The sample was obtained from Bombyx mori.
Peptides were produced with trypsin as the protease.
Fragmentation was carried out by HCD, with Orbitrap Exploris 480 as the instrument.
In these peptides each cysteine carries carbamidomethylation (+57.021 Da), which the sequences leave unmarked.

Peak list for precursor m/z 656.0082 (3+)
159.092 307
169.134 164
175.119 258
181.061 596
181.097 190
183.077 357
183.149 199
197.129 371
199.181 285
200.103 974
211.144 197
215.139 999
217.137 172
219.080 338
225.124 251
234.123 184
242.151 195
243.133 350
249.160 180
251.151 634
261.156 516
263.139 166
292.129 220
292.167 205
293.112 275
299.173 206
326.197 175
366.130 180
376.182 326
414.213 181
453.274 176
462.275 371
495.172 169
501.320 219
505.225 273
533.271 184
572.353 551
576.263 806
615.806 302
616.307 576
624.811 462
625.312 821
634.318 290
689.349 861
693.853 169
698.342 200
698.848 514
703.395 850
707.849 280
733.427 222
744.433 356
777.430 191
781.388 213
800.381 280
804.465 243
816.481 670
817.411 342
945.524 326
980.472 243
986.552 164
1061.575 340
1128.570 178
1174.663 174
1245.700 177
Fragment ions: 261.156 [y3 +GGK], 376.182 [y4 +D], 505.225 [y5 +E], 576.263 [y6 +A], 689.349 [y7 +L], 817.411 [y8 +Q], 980.472 [y9 +Y], 243.133 [b2 +[Acetyl]-SI], 744.433 [b6], 986.552 [b8 +LE], 800.381 [y8-NH3], 225.124 [b2-H2O], 215.139 [a2], 453.274 [int PILE]
Top candidate: [Acetyl]-SIYKPILEYQLAEDGGK - 0.85
Molecular formula: C90H140N20O29 | Calculated monoisotopic mass: 1965.0095 Da | Error: -3.4 ppm | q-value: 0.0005 | Observed mass: 1965.003 Da | Residues whose order the peaks leave open: S1-I2, Y3-I6, L7-E8, G15-K17